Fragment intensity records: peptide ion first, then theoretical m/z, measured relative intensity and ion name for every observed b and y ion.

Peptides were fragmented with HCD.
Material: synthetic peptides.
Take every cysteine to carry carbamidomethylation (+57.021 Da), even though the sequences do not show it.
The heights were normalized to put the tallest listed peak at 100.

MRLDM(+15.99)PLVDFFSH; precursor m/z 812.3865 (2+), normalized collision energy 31
mz 156.077 intensity 100 y1
mz 243.109 intensity 72 y2
mz 288.149 intensity 46 b2
mz 390.177 intensity 14 y3
mz 401.233 intensity 100 b3
mz 437.220 intensity 4 b7++
mz 486.754 intensity 5 b8++
mz 516.260 intensity 35 b4
mz 537.246 intensity 17 y4
mz 544.267 intensity 5 b9++
mz 617.802 intensity 2 b10++
mz 652.273 intensity 27 y5
mz 663.295 intensity 42 b5
mz 751.341 intensity 21 y6
mz 760.348 intensity 56 b6
mz 873.432 intensity 39 b7
mz 961.478 intensity 5 y8
mz 972.501 intensity 9 b8
mz 1087.527 intensity 25 b9
mz 1108.513 intensity 5 y9
mz 1234.596 intensity 9 b10
mz 1381.664 intensity 11 b11
mz 1468.696 intensity 10 b12

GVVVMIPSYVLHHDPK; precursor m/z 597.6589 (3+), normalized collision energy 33
mz 147.113 intensity 6 y1
mz 157.097 intensity 25 b2
mz 244.166 intensity 100 y2
mz 256.166 intensity 44 b3
mz 355.234 intensity 7 b4
mz 359.193 intensity 3 y3
mz 486.274 intensity 3 b5
mz 496.251 intensity 8 y4
mz 504.767 intensity 2 y8++
mz 548.283 intensity 3 y9++
mz 596.809 intensity 87 y10++
mz 633.310 intensity 10 y5
mz 653.351 intensity 18 y11++
mz 718.871 intensity 16 y12++
mz 746.394 intensity 7 y6
mz 768.406 intensity 11 y13++
mz 817.940 intensity 4 y14++
mz 845.463 intensity 5 y7
mz 1008.526 intensity 4 y8
mz 1095.558 intensity 6 y9
mz 1192.611 intensity 51 y10
mz 1305.695 intensity 2 y11

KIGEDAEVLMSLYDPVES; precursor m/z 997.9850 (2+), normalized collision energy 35
mz 106.050 intensity 7 y1
mz 235.092 intensity 19 y2
mz 242.186 intensity 3 b2
mz 334.161 intensity 9 y3
mz 428.250 intensity 7 b4
mz 431.214 intensity 100 y4
mz 478.258 intensity 6 b9++
mz 543.277 intensity 14 b5
mz 546.241 intensity 15 y5
mz 587.295 intensity 3 b11++
mz 614.314 intensity 11 b6
mz 743.357 intensity 31 b7
mz 822.388 intensity 2 y7
mz 842.425 intensity 57 b8
mz 955.509 intensity 47 b9
mz 1086.550 intensity 23 b10
mz 1173.582 intensity 21 b11
mz 1286.666 intensity 12 b12
mz 1449.729 intensity 3 b13

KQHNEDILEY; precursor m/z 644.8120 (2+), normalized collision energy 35
mz 182.081 intensity 78 y1
mz 257.161 intensity 4 b2
mz 311.124 intensity 9 y2
mz 319.156 intensity 3 b5++
mz 376.670 intensity 100 b6++
mz 394.220 intensity 16 b3
mz 424.208 intensity 11 y3
mz 433.212 intensity 78 b7++
mz 489.754 intensity 17 b8++
mz 508.263 intensity 6 b4
mz 554.275 intensity 8 b9++
mz 637.305 intensity 11 b5
mz 752.332 intensity 80 b6
mz 865.416 intensity 94 b7
mz 978.500 intensity 36 b8
mz 1107.543 intensity 9 b9

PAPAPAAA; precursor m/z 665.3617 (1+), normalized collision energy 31
mz 169.097 intensity 49 b2
mz 266.150 intensity 19 b3
mz 329.182 intensity 100 y4
mz 337.187 intensity 50 b4
mz 400.219 intensity 7 y5
mz 434.240 intensity 7 b5
mz 497.272 intensity 53 y6
mz 505.277 intensity 5 b6
mz 568.309 intensity 11 y7
mz 576.314 intensity 8 b7

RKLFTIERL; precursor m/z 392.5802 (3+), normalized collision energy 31
mz 132.102 intensity 15 y1
mz 285.203 intensity 30 b2
mz 288.203 intensity 18 y2
mz 398.287 intensity 19 b3
mz 417.246 intensity 100 y3
mz 530.330 intensity 58 y4
mz 545.356 intensity 8 b4
mz 631.377 intensity 67 y5
mz 778.446 intensity 14 y6

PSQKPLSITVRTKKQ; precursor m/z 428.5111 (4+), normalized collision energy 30
mz 147.076 intensity 38 y1
mz 185.092 intensity 10 b2
mz 221.126 intensity 1 b4++
mz 269.653 intensity 9 b5++
mz 275.171 intensity 12 y2
mz 313.151 intensity 7 b3
mz 326.195 intensity 5 b6++
mz 369.711 intensity 2 b7++
mz 380.245 intensity 2 y6++
mz 403.266 intensity 2 y3
mz 424.266 intensity 45 y11+++
mz 430.769 intensity 15 y7++
mz 441.246 intensity 11 b4
mz 466.965 intensity 10 y12+++
mz 479.624 intensity 1 b13+++
mz 487.311 intensity 12 y8++
mz 504.314 intensity 11 y4
mz 509.651 intensity 2 y13+++
mz 522.323 intensity 16 b14+++
mz 530.827 intensity 69 y9++
mz 538.661 intensity 47 y14+++
mz 587.369 intensity 25 y10++
mz 635.896 intensity 100 y11++
mz 660.415 intensity 3 y5
mz 699.943 intensity 22 y12++
mz 718.933 intensity 2 b13++
mz 738.414 intensity 2 b7
mz 759.484 intensity 4 y6
mz 860.531 intensity 14 y7
mz 973.615 intensity 3 y8
mz 1060.647 intensity 8 y9
mz 1173.731 intensity 2 y10

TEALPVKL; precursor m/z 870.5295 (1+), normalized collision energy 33
mz 231.098 intensity 42 b2
mz 260.197 intensity 84 y2
mz 302.135 intensity 100 b3
mz 359.265 intensity 7 y3
mz 415.219 intensity 8 b4
mz 456.318 intensity 97 y4
mz 512.271 intensity 7 b5
mz 569.402 intensity 8 y5
mz 611.340 intensity 4 b6
mz 640.439 intensity 4 y6